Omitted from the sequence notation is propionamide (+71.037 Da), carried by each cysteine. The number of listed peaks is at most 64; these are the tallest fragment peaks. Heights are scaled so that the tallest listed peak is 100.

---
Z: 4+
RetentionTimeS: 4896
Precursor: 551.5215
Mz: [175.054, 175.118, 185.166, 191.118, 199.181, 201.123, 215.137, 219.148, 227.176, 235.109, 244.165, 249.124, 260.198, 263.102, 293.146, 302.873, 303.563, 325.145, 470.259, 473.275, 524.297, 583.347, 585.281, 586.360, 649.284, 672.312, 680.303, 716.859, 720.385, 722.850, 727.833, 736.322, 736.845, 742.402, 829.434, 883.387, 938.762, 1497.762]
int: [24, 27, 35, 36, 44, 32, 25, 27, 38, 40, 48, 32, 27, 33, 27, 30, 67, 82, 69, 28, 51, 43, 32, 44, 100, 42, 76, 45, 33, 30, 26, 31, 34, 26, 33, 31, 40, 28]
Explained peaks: 649.284 [y5] | 325.145 [y5²⁺] | 736.322 [y6] | 883.387 [y7] | 227.176 [b2] | 470.259 [b4] | 583.347 [b5] | 293.146 [y5-CH4SO²⁺] | 199.181 [a2]
Peptide call: ILENIQVFDFTFSPEEM[Oxidation]K, 0.90
PTMs: oxidation on M17; Calculated mass: 2202.0555 Da; Precursor mass error: +0.6 ppm; Explained intensity: 31%; Backbone bonds with an ion: 6 of 17; Species: Bos taurus; Observed mass: 2202.057 Da; Order not fixed by the main ion series: E3-N4, Q6-T11, P14-K18

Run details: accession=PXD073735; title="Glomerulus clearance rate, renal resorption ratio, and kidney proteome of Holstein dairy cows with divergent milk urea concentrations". The sample under study is from Bos taurus. Recorded for this sample: strain: German Holstein; material: kidney cortex and medulla; medium: total mixed ration, 15% crude protein. Enzyme: trypsin. MS/MS acquired on Q Exactive HF.